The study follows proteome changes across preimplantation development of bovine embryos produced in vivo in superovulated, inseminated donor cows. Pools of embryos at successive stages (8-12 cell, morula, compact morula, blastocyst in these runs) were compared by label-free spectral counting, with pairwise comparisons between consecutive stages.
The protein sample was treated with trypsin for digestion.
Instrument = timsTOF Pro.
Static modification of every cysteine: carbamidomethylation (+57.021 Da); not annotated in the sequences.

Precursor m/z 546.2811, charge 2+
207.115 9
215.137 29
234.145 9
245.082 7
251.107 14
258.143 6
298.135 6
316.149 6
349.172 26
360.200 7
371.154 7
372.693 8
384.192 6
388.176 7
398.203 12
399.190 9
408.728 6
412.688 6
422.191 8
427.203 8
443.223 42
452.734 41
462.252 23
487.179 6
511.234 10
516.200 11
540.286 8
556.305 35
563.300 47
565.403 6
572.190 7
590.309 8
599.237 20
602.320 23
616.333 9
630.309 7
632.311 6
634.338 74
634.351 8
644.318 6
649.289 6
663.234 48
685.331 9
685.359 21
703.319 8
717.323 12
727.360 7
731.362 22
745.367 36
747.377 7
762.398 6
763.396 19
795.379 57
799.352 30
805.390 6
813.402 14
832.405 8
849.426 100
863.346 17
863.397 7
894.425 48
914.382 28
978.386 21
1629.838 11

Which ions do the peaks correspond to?
m/z 215.137: a2
m/z 234.145: y2
m/z 316.149: internal IDS
m/z 349.172: y3
m/z 372.693: y7-H2O^2+
m/z 462.252: y4
m/z 563.300: y5
m/z 616.333: y6-H2O
m/z 630.309: b6
m/z 634.338: y6
m/z 745.367: y7-NH3
m/z 762.398: y7
m/z 832.405: y8-NH3
m/z 849.426: y8

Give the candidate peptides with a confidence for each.
1. ELSQATIDSK 0.99
Probably mixed in: AQYEEIANR/2 at m/z 547.27, with y3 360.200, y5 602.320, y6 731.362, y7 894.425